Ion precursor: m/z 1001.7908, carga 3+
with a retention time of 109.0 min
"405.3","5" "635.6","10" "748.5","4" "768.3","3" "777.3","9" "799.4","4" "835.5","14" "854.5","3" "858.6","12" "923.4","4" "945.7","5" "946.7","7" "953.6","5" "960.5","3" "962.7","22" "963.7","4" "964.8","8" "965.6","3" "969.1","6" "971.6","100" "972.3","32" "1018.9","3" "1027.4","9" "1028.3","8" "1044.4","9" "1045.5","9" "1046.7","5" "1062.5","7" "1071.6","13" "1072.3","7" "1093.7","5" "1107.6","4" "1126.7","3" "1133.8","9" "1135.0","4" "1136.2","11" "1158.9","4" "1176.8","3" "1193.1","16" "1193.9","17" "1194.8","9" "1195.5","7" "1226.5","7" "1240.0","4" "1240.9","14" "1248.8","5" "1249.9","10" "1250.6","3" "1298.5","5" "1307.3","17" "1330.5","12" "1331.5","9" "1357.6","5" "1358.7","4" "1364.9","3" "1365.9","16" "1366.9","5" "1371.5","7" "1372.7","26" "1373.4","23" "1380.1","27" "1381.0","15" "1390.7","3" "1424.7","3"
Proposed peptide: VC[Carbamidomethyl]MDLNETVPEYKETTEESITETER [secure, 99%]
Modifications: carbamidomethylation on C2; Molecular formula: C124H199N31O51S2; Precursor error: +4.4 ppm; Matched intensity: 48%; Cleavages seen: 17 of 24; Observed mass: 3002.351 Da
Fragment matches: {"971.6": "y16++", "1372.7": "y23++", "962.7": "y16-H2O++", "1307.3": "y22++", "1193.1": "y20++", "1240.9": "y21-H2O++", "835.5": "y7", "1071.6": "y18++", "858.6": "y14++", "1136.2": "y19++", "1249.9": "y21++", "635.6": "y5", "777.3": "y13++", "964.8": "y8", "1093.7": "y9", "945.7": "b8-H2O", "405.3": "y3", "748.5": "y6", "923.4": "y15++", "965.6": "y8 isotope", "1424.7": "y12"}

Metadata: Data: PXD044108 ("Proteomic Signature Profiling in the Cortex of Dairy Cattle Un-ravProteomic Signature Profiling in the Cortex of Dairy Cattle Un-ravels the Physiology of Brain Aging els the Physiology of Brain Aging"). Sampled organism(s): Bos taurus. Experimental condition: material: brain cortex; health: healthy; treatment: aged (16-24 years). The protease used was trypsin. MS2 spectra: CID, acquired on LTQ Orbitrap. Expect fragment mass errors of up to 0.5 m/z.